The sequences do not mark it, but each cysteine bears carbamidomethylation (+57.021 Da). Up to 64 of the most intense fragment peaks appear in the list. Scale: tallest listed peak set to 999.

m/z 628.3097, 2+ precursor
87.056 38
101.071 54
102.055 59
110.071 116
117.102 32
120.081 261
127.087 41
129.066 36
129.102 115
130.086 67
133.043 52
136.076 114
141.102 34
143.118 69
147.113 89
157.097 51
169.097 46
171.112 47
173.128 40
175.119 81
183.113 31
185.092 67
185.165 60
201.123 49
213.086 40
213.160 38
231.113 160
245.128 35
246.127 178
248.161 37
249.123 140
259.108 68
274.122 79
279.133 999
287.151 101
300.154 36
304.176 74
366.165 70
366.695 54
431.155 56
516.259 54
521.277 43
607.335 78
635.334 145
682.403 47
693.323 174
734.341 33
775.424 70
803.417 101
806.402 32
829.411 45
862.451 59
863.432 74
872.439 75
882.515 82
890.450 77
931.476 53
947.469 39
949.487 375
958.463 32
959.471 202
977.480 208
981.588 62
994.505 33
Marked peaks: 279.133 is y2, 949.487 is a9, 120.081 is Imm-F, 977.480 is b9, 959.471 is b9-18, 635.334 is b5, 136.076 is Imm-Y, 803.417 is b7, 287.151 is b2-17, 607.335 is a5, 890.450 is b8, 872.439 is b8-18, 304.176 is b2, 775.424 is a7, 366.165 is y3, 185.092 is PS internal, 862.451 is a8, 366.695 is b6(2+), 157.097 is PS-28 internal, 169.097 is PA internal, 245.128 is FP internal, 141.102 is PA-28 internal
Candidate peptides:
1. FRPSFPASSPY [0.99]
Modifications: none
Formula: C60H82N14O16
Monoisotopic mass: 1254.6033 Da
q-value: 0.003
Measured neutral mass: 1254.605 Da
Order not fixed by the main ion series: F1-R2, P3-F5, P10-Y11

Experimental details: In terms of species, the sample is from Mus musculus. Experimental condition: genotype: wild type. The peptides result from digestion with trypsin. Instrument: Q Exactive Plus; fragmentation: HCD.